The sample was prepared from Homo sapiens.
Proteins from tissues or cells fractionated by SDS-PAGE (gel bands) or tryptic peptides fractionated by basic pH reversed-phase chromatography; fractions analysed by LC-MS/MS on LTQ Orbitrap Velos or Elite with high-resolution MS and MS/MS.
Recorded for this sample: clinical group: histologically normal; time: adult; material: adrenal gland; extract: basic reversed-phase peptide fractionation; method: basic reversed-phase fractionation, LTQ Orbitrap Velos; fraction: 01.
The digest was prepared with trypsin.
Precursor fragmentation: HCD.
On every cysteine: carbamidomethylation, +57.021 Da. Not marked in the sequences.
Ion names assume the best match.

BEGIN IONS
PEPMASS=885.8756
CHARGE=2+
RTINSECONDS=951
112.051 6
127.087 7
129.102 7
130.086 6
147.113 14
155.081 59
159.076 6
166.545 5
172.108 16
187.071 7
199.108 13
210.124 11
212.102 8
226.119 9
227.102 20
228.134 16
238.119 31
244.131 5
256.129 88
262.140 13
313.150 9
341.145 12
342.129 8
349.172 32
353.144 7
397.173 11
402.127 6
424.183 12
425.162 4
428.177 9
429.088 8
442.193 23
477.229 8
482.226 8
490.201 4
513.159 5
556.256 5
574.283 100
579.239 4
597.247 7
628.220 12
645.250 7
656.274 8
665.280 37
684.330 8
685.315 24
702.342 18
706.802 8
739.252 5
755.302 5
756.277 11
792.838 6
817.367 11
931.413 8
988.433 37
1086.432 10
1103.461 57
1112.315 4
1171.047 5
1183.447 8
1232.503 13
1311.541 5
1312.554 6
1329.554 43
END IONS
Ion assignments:
y1: 147.113
y2: 262.140
y3: 349.172
y4: 477.229
y5: 574.283
y6: 702.342
y7: 817.367
y8: 931.413
y9: 988.433
y10: 1103.461
y11: 1232.503
y12: 1329.554
y12^2+: 665.280
y15^2+: 792.838
b2: 187.071
b4: 341.145
b5: 442.193
y1-H2O: 129.102
y1-NH3: 130.086
y2-H2O: 244.131
y6-H2O: 684.330
y6-NH3: 685.315
y10-NH3: 1086.432
y12-H2O: 1311.541
y12-H2O^2+: 656.274
y13-H2O^2+: 706.802
b5-H2O: 424.183
a2: 159.076
a3: 256.129
a4: 313.150
PG-CO internal: 127.087
PG internal: 155.081
TP internal: 199.108
QP internal: 226.119
PE internal: 227.102
PEN(+0.98) internal: 342.129
N(+0.98)GND internal: 402.127
PQSD internal: 428.177
PGTPE internal: 482.226
PGTPEN(+0.98) internal: 597.247
PEN(+0.98)GND internal: 628.220
y12-H2O isotope: 1312.554
Proposed peptide: ADPGTPEN(+0.98)GNDQPQSDK
Reliability: 99%
Mods: deamidation on N8
Theoretical neutral mass: 1769.7340 Da
Share of listed intensity explained: 81%
Cleavages seen: 14 of 16
Protein match: Endomucin (EMCN, Q9ULC0)
Position in protein: 219-235
Neutral mass: 1769.737 Da
Residues the ladder does not order: A1-D2, P3-G4